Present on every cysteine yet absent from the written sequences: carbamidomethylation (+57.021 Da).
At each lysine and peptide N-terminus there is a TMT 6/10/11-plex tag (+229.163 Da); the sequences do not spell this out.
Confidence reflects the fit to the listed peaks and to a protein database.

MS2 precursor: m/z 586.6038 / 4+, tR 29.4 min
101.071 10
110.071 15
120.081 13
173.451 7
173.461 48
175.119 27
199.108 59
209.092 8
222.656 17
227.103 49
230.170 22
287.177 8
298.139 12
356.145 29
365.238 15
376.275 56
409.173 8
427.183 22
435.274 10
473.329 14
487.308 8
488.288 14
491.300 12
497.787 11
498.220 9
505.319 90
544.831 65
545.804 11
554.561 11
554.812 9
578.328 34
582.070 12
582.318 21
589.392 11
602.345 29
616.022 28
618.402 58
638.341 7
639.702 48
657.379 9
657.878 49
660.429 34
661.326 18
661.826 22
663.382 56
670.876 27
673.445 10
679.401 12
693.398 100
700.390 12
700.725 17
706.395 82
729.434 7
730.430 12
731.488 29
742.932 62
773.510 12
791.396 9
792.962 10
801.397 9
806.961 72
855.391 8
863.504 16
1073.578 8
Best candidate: EMQKLPEAVQLIEK
Chance of being right: 99%
Precursor mass error: +0.4 ppm
Intensity explained: 40%
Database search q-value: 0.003
Protein match: Gamma-soluble NSF attachment protein (NAPG, Q99747)
Precursor neutral mass: 2342.386 Da
Stretches of unproven order: E1-K4, P6-E7
Fragment assignments: 101.071 (imm. Q) | 230.170 (cleaved tag) | 298.139 (int(PEA)) | 376.275 (y1) | 487.308 (y2-H2O) | 488.288 (b4++) | 505.319 (y2) | 544.831 (b5++) | 618.402 (y3) | 657.878 (b7++) | 693.398 (b8++) | 731.488 (y4) | 742.932 (b9++) | 806.961 (b10++) | 863.504 (b11++)

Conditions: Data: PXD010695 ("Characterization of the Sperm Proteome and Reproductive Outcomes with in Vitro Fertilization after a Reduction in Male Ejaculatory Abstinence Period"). This one is from Homo sapiens. Proteolysis: trypsin. Fragmentation: HCD; instrument: Orbitrap Fusion.